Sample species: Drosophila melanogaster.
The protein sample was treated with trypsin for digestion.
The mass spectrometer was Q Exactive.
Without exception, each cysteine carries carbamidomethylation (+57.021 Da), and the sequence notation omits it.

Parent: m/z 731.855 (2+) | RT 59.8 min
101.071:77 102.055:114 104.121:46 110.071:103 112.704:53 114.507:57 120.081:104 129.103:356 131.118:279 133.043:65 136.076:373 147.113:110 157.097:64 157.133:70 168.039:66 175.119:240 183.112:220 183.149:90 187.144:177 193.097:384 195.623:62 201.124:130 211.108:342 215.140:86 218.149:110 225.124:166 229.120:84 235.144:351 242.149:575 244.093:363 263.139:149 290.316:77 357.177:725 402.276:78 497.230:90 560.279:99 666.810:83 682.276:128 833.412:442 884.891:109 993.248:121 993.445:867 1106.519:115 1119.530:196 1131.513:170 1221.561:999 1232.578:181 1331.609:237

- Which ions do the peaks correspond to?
  147.113 y1, 218.149 y2, 402.276 y4, 833.412 y8, 993.445 y9, 497.230 y9^2, 1106.519 y10, 1221.561 y11, 242.149 b2, 357.177 b3, 129.103 y1-H2O, 201.124 y2-NH3, 1331.609 y12-H2O, 666.810 y12-NH3^2, 225.124 b2-NH3, 229.120 int DI, 244.093 int QD, 101.071 imm. Q, 102.055 imm. E, 133.043 imm. C(cam)

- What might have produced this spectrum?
  IQDICAEACALAK
Confidence in the match: 99%
Other possibilities: none

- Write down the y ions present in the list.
  y1, y2, y4, y8, y9, y10 and y11.